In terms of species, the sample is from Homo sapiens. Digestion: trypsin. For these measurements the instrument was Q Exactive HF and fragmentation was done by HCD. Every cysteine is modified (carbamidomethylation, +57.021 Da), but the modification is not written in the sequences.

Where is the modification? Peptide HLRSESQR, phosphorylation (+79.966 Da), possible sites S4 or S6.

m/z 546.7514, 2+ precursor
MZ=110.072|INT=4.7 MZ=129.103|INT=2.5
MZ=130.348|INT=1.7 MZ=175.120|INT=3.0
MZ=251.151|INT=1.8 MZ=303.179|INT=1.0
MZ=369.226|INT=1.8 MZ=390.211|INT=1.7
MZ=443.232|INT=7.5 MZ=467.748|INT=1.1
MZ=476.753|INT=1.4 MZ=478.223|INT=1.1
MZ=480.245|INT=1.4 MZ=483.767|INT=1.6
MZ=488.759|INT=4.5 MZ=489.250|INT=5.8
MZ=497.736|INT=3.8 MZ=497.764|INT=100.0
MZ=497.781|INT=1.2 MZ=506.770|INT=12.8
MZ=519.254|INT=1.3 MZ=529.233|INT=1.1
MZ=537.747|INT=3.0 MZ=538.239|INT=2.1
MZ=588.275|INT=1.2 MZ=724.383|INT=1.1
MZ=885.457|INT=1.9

Modified at S4: HLRS(ph)ESQR. With the modification on S4 there is a fit to y3 at 390.211 and y4 at 519.254; with it on S6 there is not.

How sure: 0.99
Identified fragments:
  175.120 y1
  303.179 y2
  390.211 y3
  519.254 y4
  478.223 y7++
  251.151 b2
  588.275 y5-H3PO4
  497.764 precursor-H3PO4++
  537.747 precursor-H2O++
  538.239 precursor-NH3++
  110.072 imm H